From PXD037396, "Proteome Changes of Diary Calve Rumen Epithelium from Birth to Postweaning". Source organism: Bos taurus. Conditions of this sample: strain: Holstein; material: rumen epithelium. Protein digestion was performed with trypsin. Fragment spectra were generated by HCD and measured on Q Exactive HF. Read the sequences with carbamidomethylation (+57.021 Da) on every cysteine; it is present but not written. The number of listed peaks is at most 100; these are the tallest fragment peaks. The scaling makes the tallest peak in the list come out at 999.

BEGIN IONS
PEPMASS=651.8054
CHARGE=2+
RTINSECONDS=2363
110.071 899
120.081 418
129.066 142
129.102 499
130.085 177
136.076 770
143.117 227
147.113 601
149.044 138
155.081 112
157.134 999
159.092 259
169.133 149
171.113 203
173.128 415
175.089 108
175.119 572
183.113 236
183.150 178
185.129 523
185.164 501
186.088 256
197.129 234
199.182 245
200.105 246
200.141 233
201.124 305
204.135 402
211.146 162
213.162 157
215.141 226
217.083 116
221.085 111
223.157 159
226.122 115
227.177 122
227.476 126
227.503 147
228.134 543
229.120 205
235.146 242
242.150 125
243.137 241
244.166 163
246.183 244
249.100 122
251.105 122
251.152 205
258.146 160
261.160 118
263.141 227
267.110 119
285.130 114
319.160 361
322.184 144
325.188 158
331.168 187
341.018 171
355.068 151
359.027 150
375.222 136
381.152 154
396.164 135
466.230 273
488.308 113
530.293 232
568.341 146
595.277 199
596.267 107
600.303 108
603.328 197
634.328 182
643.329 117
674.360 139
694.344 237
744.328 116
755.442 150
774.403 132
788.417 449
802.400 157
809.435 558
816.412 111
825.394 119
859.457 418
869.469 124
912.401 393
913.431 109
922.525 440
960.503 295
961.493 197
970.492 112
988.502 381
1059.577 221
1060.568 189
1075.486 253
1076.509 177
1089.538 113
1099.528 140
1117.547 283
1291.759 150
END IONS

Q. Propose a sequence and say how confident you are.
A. GAVYSMVEFN[Deamidated]GK
Certainty: almost certain, 99%

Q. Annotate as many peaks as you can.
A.
imm(F)	120.081
b2	129.066
y1-H2O	129.102
y1-NH3	130.085
imm(Y)	136.076
y1	147.113
a3	200.141
y2	204.135
b3	228.134
y3	319.160
y4	466.230
y5	595.277
y6	694.344
y7	825.394
y8	912.401
y9	1075.486

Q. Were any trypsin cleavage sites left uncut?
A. It has none.

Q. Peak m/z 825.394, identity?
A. m/z 825.394 is identified as y7, representing the last 7 residues (MVEFNGK), charge 1+.

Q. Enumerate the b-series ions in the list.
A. b2 and b3.